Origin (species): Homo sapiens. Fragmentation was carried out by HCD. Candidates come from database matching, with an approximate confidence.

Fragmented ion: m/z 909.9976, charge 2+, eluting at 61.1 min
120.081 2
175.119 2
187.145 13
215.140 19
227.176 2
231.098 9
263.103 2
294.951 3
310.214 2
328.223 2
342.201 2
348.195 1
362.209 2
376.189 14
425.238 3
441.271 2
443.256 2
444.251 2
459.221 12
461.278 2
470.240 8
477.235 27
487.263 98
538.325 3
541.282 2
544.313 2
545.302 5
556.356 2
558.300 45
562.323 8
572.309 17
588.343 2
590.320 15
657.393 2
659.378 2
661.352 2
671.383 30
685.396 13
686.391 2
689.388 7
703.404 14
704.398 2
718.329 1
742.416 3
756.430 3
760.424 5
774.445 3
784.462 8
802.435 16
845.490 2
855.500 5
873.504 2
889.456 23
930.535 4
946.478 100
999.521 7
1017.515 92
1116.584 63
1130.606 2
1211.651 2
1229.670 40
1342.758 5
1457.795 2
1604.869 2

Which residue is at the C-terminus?
The residue is arginine (R).

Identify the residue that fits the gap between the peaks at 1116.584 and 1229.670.
The spacing of 113.086 matches leucine or isoleucine (L/I), whose residue mass is 113.084.

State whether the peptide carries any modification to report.
No, nothing to report.

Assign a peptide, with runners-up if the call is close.
TLFDILVAGSMLAPGGTR - near certain

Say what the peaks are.
175.119 -> y1; 487.263 -> y5; 558.300 -> y6; 671.383 -> y7; 889.456 -> y9; 946.478 -> y10; 1017.515 -> y11; 1116.584 -> y12; 1229.670 -> y13; 1342.758 -> y14; 1457.795 -> y15; 215.140 -> b2; 362.209 -> b3; 477.235 -> b4; 590.320 -> b5; 703.404 -> b6; 873.504 -> b8; 930.535 -> b9; 470.240 -> y5-NH3; 1211.651 -> y13-H2O; 459.221 -> b4-H2O; 572.309 -> b5-H2O; 685.396 -> b6-H2O; 784.462 -> b7-H2O; 855.500 -> b8-H2O; 1130.606 -> b11-H2O; 187.145 -> a2; 562.323 -> a5; 227.176 -> int(IL); 263.103 -> int(FD); 342.201 -> int(DIL); 376.189 -> int(LFD); 441.271 -> int(DILV); 120.081 -> immonium F

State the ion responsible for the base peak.
The peak at m/z 946.478 is the ion y10, which here means the last 10 residues (GSMLAPGGTR), charge 1+.

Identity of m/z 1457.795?
Identity of m/z 1457.795: y15 - the last 15 residues (DILVAGSMLAPGGTR), charge 1+.

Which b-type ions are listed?
b2, b3, b4, b5, b6, b8 and b9.